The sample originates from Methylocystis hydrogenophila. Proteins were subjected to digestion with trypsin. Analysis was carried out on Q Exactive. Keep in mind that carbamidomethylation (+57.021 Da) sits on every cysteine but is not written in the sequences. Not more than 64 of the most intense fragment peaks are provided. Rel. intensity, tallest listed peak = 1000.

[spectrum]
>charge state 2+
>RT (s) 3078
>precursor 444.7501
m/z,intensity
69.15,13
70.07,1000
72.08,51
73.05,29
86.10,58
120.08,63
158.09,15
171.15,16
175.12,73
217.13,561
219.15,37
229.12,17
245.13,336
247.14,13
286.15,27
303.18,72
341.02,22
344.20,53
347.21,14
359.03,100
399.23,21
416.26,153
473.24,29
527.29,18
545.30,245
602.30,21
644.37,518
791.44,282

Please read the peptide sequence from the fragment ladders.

Precursor neutral mass is 887.486 Da (m/z 444.7501, charge state 2+).

y ladder (C-terminus first), start = water + proton (19.018):
y1 175.12: +156.10 = R
y(n) 303.18: +128.06 = a gap that may be Q, or A + G (this step gives no order)
y(n) 416.26: +113.08 = L/I
y(n) 545.30: +129.04 = E
y(n) 644.37: +99.07 = V
y(n) 791.44: +147.07 = F
Remaining mass between the last y ion and MH+: 97.05 = P

Reading the b ions from the N-terminus, with a proton (1.007) as the start:
b2 245.13: +244.12 = a gap that may be F + P, or L/I + M (this step gives no order)
b3 344.20: +99.07 = V
b4 473.24: +129.04 = E

From these steps alone: PFVEL<128.06>R. Any L could be I.

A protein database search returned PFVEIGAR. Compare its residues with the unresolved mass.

128.06 = GA (calculated 128.059)
Calculated mass 887.487 Da; observed 887.486 Da.

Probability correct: 0.99
Identified fragments: 70.07 [imm(P)], 217.13 [a2], 644.37 [y6], 245.13 [b2], 791.44 [y7], 545.30 [y5], 416.26 [y4], 175.12 [y1], 303.18 [y3], 120.08 [imm(F)], 86.10 [imm(L/I)], 344.20 [b3], 72.08 [imm(V)], 219.15 [int(FV-CO)], 473.24 [b4], 286.15 [y3-NH3], 399.23 [y4-NH3], 527.29 [y5-H2O], 229.12 [int(VE)], 158.09 [y1-NH3], 247.14 [int(FV)]